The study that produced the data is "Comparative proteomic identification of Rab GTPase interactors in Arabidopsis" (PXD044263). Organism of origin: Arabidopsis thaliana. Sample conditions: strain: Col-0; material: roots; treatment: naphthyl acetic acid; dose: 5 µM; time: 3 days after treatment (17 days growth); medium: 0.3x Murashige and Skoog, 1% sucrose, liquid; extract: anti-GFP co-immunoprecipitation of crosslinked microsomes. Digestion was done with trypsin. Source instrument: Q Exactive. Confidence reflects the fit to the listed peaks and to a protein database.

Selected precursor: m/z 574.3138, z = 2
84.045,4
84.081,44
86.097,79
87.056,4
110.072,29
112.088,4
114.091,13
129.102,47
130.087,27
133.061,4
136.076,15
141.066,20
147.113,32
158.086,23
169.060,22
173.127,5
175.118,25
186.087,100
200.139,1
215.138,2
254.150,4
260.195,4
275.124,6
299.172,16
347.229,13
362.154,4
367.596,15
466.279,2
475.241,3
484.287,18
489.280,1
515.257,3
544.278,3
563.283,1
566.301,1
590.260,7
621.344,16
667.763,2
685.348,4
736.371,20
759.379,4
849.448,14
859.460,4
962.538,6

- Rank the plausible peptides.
  ANLLDHHSIK (prob. 0.99)

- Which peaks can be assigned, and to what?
  84.08: immonium K-NH3, 86.10: immonium L/I, 87.06: immonium N, 110.07: immonium H, 129.10: y1-H2O, 130.09: y1-NH3, 147.11: y1, 169.06: b2-NH3, 186.09: b2, 260.20: y2, 275.12: HH internal, 299.17: b3, 347.23: y3, 362.15: HHS internal, 466.28: y4-H2O, 475.24: HHSI internal, 484.29: y4, 621.34: y5, 736.37: y6, 849.45: y7, 962.54: y8